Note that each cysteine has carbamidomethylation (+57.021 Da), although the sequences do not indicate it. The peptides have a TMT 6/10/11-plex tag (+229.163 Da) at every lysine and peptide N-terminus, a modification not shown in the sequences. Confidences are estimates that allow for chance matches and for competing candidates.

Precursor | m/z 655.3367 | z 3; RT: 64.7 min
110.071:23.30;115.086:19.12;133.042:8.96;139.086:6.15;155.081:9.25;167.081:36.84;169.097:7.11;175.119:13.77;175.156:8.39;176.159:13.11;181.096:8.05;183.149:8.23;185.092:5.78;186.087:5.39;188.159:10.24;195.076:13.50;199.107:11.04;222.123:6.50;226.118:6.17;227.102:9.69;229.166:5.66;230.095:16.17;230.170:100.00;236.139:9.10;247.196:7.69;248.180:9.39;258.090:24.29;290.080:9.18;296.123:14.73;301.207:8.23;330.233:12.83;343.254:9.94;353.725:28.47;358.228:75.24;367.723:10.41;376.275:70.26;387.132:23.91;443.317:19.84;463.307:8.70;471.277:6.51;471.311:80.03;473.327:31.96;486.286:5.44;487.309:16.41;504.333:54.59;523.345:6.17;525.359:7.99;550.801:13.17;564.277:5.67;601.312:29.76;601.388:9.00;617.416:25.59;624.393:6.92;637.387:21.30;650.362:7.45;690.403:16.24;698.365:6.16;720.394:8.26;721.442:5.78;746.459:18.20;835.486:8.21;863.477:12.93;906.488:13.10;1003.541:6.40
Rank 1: QLPS(+79.97)PEPCEIQK
Confidence: 0.99
Mods: phosphorylation on S4; Elemental formula: C77[13C]8H141N18[15N]2O28PS; Calculated mass: 1962.9892 Da; Error: -0.5 ppm; Explained intensity: 51%; Backbone bonds with an ion: 8 of 11; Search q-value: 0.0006; From protein: Deubiquitinase MYSM1 (MYSM1, Q5VVJ2); Position in protein: 337-348; Organism: Homo sapiens; Measured neutral mass: 1962.988 Da; Residues the ladder does not order: P3-E6
Annotated peaks:
133.04  C(cam) immonium
230.17  whole tag
330.23  a1
358.23  b1
376.28  y1
387.13  internal EPC
443.32  a2
471.31  b2
487.31  y2-NH3
504.33  y2
617.42  y3
637.39  b4-H3PO4
698.37  y10-H3PO4++
746.46  y4
863.48  b6-H3PO4
906.49  y5
1003.54  y6

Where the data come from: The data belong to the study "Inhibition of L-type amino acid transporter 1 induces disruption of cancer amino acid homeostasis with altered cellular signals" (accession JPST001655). The analysed material came from Homo sapiens. The sample: material: biliary tract cancer cells; strain: KKU-100; time: 30 min; extract: Fe(III)-IMAC phosphopeptide enrichment. Digestion: trypsin. The instrument was Q Exactive.